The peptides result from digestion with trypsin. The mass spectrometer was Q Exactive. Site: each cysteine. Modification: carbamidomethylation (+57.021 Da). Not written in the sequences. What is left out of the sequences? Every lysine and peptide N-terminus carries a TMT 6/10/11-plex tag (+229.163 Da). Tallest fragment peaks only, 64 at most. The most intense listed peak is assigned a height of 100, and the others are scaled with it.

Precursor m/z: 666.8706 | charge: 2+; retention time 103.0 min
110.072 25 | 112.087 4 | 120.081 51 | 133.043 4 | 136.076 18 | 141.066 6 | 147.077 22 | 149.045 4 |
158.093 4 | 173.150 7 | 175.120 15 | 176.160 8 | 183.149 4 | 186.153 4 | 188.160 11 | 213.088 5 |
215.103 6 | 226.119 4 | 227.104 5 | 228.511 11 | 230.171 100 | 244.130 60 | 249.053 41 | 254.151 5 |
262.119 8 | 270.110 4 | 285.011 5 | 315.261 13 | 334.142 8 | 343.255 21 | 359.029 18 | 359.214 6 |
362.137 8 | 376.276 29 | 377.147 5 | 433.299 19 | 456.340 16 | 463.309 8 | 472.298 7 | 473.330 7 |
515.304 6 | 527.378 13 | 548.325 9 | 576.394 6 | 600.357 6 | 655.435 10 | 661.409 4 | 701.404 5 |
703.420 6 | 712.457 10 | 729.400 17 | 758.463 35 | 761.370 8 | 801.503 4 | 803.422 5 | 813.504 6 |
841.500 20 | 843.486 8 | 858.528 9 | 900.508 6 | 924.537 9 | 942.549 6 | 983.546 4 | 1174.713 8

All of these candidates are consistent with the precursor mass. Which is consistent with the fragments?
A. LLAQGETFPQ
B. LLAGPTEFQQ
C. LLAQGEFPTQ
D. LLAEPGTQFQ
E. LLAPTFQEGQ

Answer: A
Totals of matched b and y ions: 9 for A, 4 for B, 7 for C, 4 for D and 4 for E.

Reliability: very strong
Identified fragments: 120.081 (immonium F), 147.077 (y1), 226.119 (y2-H2O), 227.104 (y2-NH3), 230.171 (whole tag), 244.130 (y2), 315.261 (a1), 343.255 (b1), 456.340 (b2), 527.378 (b3), 655.435 (b4), 712.457 (b5), 813.504 (a6), 841.500 (b6), 924.537 (b7-H2O), 942.549 (b7)